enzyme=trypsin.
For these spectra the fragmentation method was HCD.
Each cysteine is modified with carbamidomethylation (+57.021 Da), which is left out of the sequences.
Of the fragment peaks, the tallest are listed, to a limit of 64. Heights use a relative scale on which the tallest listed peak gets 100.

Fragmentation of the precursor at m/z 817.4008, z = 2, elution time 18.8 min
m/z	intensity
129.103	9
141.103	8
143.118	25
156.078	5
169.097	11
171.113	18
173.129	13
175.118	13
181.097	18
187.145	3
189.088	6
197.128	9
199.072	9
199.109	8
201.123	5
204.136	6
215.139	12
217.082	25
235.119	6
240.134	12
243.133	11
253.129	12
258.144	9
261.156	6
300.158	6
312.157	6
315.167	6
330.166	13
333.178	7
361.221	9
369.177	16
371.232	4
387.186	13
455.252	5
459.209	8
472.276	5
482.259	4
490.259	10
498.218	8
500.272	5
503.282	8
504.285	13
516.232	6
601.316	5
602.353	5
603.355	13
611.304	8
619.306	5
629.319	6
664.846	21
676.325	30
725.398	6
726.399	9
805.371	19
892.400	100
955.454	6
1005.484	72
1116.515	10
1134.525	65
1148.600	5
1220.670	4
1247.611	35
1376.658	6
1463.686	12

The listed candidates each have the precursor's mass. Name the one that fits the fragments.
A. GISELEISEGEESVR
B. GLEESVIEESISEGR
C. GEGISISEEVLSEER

Option: A; peptide: GISELEISEGEESVR. In terms of matched b and y ions, the counts are 17 for A, 5 for B and 1 for C.

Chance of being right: 99%
What each peak is: y(8) at 892.400 | y(9) at 1005.484 | y(10) at 1134.525 | y(11) at 1247.611 | y(6) at 676.325 | a(2) at 143.118 | internal-SE at 217.082 | y(7) at 805.371 | b(2) at 171.113 | b(4)-18 at 369.177 | b(4) at 387.186 | y(1) at 175.118 | internal-IS-28 at 173.129 | internal-ISE at 330.166 | b(3)-18 at 240.134 | y(13) at 1463.686 | internal-EL-28 at 215.139 | internal-EL at 243.133 | y(10)-18 at 1116.515 | y(4) at 490.259 | y(3) at 361.221 | internal-SE-18 at 199.072 | b(3) at 258.144 | internal-SELE at 459.209 | b(6)-18 at 611.304 | y(12) at 1376.658 | b(6) at 629.319 | internal-SE-28 at 189.088 | internal-ISE-18 at 312.157 | a(5) at 472.276 | y(5) at 619.306 | b(5) at 500.272 | a(6) at 601.316 | internal-IS at 201.123 | b(5)-18 at 482.259